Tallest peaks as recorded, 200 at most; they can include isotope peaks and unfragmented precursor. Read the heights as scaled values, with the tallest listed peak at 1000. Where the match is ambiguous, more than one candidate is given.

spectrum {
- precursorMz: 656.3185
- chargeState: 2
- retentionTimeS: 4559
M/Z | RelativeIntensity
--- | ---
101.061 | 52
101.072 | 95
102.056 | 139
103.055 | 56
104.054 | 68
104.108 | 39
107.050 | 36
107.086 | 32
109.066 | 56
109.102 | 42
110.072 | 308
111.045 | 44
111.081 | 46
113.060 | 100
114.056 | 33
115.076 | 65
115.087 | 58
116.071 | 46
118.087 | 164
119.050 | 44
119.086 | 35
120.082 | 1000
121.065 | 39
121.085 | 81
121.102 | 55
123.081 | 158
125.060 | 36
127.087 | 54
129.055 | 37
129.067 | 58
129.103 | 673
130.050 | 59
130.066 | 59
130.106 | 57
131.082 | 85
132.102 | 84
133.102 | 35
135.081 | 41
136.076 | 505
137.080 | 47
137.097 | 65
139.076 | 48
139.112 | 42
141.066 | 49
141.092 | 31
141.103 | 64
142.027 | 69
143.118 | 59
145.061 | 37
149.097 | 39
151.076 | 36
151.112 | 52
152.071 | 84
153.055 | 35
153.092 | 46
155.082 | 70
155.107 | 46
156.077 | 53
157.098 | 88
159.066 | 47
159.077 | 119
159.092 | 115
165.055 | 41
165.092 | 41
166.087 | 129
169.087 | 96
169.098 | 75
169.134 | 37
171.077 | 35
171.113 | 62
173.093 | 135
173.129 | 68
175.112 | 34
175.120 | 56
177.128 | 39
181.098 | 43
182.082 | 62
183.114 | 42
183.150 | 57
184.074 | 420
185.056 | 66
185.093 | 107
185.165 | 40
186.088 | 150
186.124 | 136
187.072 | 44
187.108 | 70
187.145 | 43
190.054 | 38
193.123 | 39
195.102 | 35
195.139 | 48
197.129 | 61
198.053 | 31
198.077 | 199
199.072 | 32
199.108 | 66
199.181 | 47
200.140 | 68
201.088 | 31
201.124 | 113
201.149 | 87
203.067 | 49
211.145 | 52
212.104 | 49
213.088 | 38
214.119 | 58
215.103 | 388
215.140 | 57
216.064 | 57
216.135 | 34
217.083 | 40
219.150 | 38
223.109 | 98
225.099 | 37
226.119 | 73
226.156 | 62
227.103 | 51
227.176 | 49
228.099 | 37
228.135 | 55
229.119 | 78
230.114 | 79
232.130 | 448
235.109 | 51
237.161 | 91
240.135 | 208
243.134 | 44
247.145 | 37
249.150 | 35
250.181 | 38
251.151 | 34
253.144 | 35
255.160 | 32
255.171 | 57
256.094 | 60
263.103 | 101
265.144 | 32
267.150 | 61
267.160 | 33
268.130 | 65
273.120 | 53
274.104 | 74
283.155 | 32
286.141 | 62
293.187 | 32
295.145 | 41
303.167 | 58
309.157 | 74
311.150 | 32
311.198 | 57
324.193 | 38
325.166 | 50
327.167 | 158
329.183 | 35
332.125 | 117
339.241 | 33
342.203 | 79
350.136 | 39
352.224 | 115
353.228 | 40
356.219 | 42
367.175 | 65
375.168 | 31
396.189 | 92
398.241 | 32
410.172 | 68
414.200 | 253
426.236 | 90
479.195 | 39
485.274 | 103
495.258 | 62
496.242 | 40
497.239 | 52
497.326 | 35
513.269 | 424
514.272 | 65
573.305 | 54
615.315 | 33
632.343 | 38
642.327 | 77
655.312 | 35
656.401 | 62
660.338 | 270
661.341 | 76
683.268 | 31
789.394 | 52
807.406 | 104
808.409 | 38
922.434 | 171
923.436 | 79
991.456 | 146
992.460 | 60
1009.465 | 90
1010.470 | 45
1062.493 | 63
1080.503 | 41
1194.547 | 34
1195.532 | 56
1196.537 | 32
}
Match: SPTQVFFDSANV
Est. probability: 0.99
Modified residues: none
Formula: C59H86N14O20
Monoisotopic mass: 1310.6143 Da
Error: +6.2 ppm
Share of listed intensity explained: 36%
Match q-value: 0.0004
From protein: ATP synthase F(1) complex subunit delta, mitochondrial (Atp5f1d, Q9D3D9)
Measured neutral mass: 1310.622 Da
Labelled peaks: 101.072 [imm. Q]; 118.087 [y(1)]; 120.082 [imm. F]; 121.085 [imm. F 13C]; 157.098 [a(2)]; 185.093 [b(2)]; 214.119 [y(2)-18]; 215.103 [y(2)-17]; 232.130 [y(2)]; 256.094 [internal DSA-18]; 268.130 [b(3)-18]; 273.120 [internal SAN]; 274.104 [internal DSA]; 286.141 [b(3)]; 303.167 [y(3)]; 309.157 [internal PTQ-18]; 327.167 [internal PTQ]; 329.183 [internal TQV]; 332.125 [internal FDS-18]; 350.136 [internal FDS]; 396.189 [b(4)-18]; 410.172 [internal FFD]; 414.200 [b(4)]; 426.236 [internal PTQV]; 485.274 [a(5)]; 495.258 [b(5)-18]; 496.242 [b(5)-17]; 513.269 [b(5)]; 514.272 [b(5) 13C]; 573.305 [internal PTQVF]; 632.343 [a(6)]; 642.327 [b(6)-18]; 660.338 [b(6)]; 661.341 [b(6) 13C]; 789.394 [b(7)-18]; 807.406 [b(7)]; 808.409 [b(7) 13C]; 922.434 [b(8)]; 923.436 [b(8) 13C]; 991.456 [b(9)-18]; 992.460 [b(9)-18 13C]; 1009.465 [b(9)]; 1010.470 [b(9) 13C]; 1062.493 [b(10)-18]; 1080.503 [b(10)]; 1194.547 [b(11)]

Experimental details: This one is from Mus musculus. Experimental condition: material: brain; strain: C57BL/KS; genotype: Lepr db/+; health: lean control; time: age 15 weeks. Digestion enzyme: none used. The fragmentation method was HCD.